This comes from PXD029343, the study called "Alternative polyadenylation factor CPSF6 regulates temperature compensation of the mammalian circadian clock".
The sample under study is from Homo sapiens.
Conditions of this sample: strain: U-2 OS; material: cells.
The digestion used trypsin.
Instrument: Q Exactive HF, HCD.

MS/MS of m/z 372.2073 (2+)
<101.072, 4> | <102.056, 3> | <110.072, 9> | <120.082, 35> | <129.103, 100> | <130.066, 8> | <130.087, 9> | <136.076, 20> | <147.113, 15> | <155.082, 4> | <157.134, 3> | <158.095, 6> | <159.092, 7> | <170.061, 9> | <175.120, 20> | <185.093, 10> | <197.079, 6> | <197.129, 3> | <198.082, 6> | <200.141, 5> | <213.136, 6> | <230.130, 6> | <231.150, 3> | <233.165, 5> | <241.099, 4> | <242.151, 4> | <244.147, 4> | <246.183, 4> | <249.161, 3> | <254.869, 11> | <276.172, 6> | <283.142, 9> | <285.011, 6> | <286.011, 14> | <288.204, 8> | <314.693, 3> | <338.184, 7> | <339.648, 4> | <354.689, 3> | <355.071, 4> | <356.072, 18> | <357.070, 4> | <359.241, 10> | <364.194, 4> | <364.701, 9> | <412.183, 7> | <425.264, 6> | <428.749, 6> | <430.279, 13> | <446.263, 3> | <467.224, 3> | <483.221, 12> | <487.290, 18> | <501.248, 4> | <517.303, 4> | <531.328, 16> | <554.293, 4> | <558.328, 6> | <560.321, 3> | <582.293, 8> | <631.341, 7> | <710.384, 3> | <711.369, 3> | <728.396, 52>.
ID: DPTAALR, highly likely
Chemical formula: C31H54N10O11
Theoretical neutral mass: 742.3974 Da
Cleavages seen: 6 of 6
Source protein: Pseudouridylate synthase 7 homolog (PUS7, Q96PZ0)
Protein positions: 430-436
Species: Homo sapiens
Observed mass: 742.400 Da
Fragment ions: {"158.095": "y1-NH3", "175.120": "y1", "185.093": "a2", "288.204": "y2", "314.693": "y6^2", "359.241": "y3", "430.279": "y4", "531.328": "y5"}